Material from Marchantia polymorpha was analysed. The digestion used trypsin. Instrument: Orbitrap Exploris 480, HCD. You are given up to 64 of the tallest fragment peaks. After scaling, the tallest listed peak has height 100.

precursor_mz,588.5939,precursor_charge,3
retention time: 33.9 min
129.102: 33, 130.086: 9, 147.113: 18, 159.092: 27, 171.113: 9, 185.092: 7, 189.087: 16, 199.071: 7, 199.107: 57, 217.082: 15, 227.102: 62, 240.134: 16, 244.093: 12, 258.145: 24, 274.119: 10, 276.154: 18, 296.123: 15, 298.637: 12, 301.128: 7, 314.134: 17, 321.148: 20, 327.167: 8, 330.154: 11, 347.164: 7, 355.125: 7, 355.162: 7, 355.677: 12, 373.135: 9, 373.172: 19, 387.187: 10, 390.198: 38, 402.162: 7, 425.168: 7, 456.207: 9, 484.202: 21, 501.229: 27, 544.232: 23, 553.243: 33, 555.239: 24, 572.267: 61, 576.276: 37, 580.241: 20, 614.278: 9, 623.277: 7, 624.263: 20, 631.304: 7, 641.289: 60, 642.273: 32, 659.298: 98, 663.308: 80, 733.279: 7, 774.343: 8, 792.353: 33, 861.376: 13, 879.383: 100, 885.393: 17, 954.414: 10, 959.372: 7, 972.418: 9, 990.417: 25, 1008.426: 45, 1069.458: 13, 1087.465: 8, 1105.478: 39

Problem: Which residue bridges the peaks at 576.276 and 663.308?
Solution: Peak-to-peak difference 87.032; matches serine (S), residue mass 87.032.

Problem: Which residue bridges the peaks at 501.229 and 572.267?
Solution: The residue mass of alanine (A) is 71.037, which matches the gap of 71.038.

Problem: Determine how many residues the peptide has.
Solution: It contains 15 residues.

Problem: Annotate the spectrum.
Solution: y1 (147.113); y2 (276.154); y3 (390.198); y4 (576.276); y5 (663.308); y6 (792.353); y7 (879.383); y8 (1008.426); y9 (1105.478); y9(2+) (553.243); b2 (258.145); b3 (387.187); b4 (501.229); b5 (572.267); b6 (659.298); b6(2+) (330.154); b8 (885.393); b9 (972.418); y1-18 (129.102); y1-17 (130.086); y3-17 (373.172); y6-18 (774.343); y7-18 (861.376); y8-18 (990.417); y9-18 (1087.465); y11-18(2+) (623.277); b2-18 (240.134); b3-18(2+) (185.092); b4-17 (484.202); b5-17 (555.239); b6-18 (641.289); b6-17 (642.273); b6-18(2+) (321.148); b9-18 (954.414); a6 (631.304); internal-ES-28 (189.087); internal-ES-18 (199.071); internal-PE-28 (199.107); internal-ES (217.082); internal-PE (227.102); internal-EN (244.093); internal-SW (274.119); internal-SPE-18 (296.123); internal-WN (301.128); internal-SPE (314.134); internal-EEN-18 (355.125); internal-EEN (373.135); internal-ENAS (402.162); imm(W) (159.092)

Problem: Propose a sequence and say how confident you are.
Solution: KEENASPESESWNEK - very strong

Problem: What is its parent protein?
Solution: Uncharacterized protein (AXG93_3037s1010, A0A176WL39), residues 635 to 649 (shared; other genes: 1).

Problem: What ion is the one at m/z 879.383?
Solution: Assignment for m/z 879.383: y7, i.e. the last 7 residues (SESWNEK), charge 1+.

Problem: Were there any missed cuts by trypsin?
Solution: 1, C-terminal to K1.